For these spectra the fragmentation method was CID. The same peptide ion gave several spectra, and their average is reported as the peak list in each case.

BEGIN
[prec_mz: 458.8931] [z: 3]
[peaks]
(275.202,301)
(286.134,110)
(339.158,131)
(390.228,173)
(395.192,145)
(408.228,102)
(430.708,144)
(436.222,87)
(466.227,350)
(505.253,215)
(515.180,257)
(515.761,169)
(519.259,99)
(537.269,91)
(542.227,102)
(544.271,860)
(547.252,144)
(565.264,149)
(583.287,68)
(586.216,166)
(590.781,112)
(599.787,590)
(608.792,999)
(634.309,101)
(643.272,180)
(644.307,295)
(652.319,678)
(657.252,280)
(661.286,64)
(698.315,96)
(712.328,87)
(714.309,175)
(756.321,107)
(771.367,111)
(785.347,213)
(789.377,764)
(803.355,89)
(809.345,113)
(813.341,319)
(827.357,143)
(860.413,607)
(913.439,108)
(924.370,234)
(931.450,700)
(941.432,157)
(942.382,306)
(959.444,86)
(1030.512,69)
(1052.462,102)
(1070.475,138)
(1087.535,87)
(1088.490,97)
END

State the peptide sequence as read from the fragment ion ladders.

For precursor m/z 458.8931 and charge 3+: neutral mass 1373.657 Da.

For the y series, read from the C-terminus and start from water plus a proton (19.018):
y2 275.202: +256.184 = perhaps K + K
y3 390.228: +115.026 = D
y4 505.253: +115.025 = D
y5 652.319: +147.066 = F
y6 789.377: +137.058 = H
y7 860.413: +71.036 = A
y8 931.450: +71.037 = A
y9 1030.512: +99.062 = V
y10 1087.535: +57.023 = G
Intact peptide (MH+) less the final y ion: 287.13 = a gap that could be M + R, or T + W

So far the sequence reads {287.13}GVAAHFDD{256.184}, with masses in place of the unread parts.

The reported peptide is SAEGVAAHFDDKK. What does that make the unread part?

SAE accounts for the 287.13 gap (calc. 287.112).
KK accounts for the 256.184 gap (calc. 256.190).
Whole peptide: calculated 1373.658 Da, measured 1373.657.

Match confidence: 99%
Peak identities: 608.792 = y_11++; 544.271 = y_10++; 789.377 = y_6; 931.450 = y_8; 652.319 = y_5; 860.413 = y_7; 599.787 = y_11-H2O++; 466.227 = y_8++; 275.202 = y_2; 644.307 = y_12++; 515.180 = HFDD internal; 505.253 = y_4; 390.228 = y_3; 515.761 = y_9++; 395.192 = y_6++; 430.708 = y_7++; 771.367 = y_6-H2O; 286.134 = EGV internal; 913.439 = y_8-H2O; 634.309 = y_5-H2O; 1087.535 = y_10; 1030.512 = y_9